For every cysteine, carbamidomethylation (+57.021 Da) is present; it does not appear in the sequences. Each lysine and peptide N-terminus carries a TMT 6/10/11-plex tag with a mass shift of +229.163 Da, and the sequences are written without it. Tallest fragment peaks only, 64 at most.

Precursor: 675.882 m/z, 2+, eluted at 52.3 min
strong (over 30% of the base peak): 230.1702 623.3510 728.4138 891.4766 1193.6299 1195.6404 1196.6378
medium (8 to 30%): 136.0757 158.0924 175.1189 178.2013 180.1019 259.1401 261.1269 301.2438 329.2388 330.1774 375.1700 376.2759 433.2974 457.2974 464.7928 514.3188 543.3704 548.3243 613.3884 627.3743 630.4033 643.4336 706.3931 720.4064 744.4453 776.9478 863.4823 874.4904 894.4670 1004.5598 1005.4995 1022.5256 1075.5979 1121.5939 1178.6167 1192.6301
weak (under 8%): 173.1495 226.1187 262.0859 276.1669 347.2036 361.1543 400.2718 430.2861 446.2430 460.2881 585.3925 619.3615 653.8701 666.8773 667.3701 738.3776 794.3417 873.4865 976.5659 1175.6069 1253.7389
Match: VQGVDYLATR
Estimated confidence: confident, 99%
Not ruled out: -
Elemental formula: C57[13C]4H100N15[15N]O18
Monoisotopic mass: 1349.7506 Da
Matched intensity: 57%
Bonds covered: 9 of 9
Source protein: Inter alpha-trypsin inhibitor, heavy chain 4 (Itih4, A6X935)
Residues the ladder does not order: none
What each peak is: 136.0757 immonium Y; 158.0924 y1-NH3; 175.1189 y1; 230.1702 cleaved tag; 259.1401 y2-NH3; 276.1669 y2; 301.2438 a1; 329.2388 b1; 330.1774 y3-NH3; 347.2036 y3; 457.2974 b2; 460.2881 y4; 514.3188 b3; 585.3925 a4; 613.3884 b4; 623.3510 y5; 666.8773 prec-H2O++; 667.3701 prec-NH3++; 728.4138 b5; 738.3776 y6; 863.4823 a6; 891.4766 b6; 894.4670 y8; 976.5659 a7; 1004.5598 b7; 1005.4995 y9-NH3; 1022.5256 y9; 1075.5979 b8

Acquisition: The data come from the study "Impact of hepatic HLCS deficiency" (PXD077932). Source species: Mus musculus. Sample details: run type: fraction series; material: liver; genotype: Hlcs floxed; time: 24 h fasted; tmt mix: eGFP-injected control and iCre-injected Hlcs liver knockout; fraction: 13. For digestion, trypsin was used. Measured on Orbitrap Fusion Lumos (HCD).